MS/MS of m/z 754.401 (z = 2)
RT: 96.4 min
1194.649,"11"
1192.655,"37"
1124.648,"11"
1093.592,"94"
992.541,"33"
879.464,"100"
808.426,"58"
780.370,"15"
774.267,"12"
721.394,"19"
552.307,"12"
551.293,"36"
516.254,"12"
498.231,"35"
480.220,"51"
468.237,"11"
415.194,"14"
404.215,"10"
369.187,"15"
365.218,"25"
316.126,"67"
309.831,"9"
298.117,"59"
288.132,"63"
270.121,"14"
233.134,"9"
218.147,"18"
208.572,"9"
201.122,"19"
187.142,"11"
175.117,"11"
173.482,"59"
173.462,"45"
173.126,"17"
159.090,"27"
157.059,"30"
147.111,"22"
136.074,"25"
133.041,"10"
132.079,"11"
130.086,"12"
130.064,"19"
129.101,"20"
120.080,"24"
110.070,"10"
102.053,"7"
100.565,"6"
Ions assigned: 879.464 y8, 1093.592 y10, 316.126 b2, 288.132 a2, 298.117 b2-H2O, 808.426 y7, 1192.655 y11, 551.293 y4, 498.231 b4-H2O, 992.541 y9, 159.090 W immonium, 365.218 y3, 120.080 F immonium, 147.111 y1, 129.101 y1-H2O, 201.122 y2-NH3, 721.394 y6, 218.147 y2, 415.194 b3, 130.086 y1-NH3, 102.053 a1
Hits:
1. EWVTLASGIWFAK, 0.99
Chemical formula: C74H106N16O18; Matched intensity: 64%; Source protein: Carboxypeptidase A1 (ROHU_007429, A0A498NX28); Position in protein: 148-160; Species: Labeo rohita

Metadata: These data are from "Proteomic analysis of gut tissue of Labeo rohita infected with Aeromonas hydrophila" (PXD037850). Organism(s): Labeo rohita. Recorded for this sample: material: intestine tissue; treatment: vehicle (PBS injection); time: 48 hours post infection. Digestion: trypsin. Acquired on Orbitrap Fusion with HCD.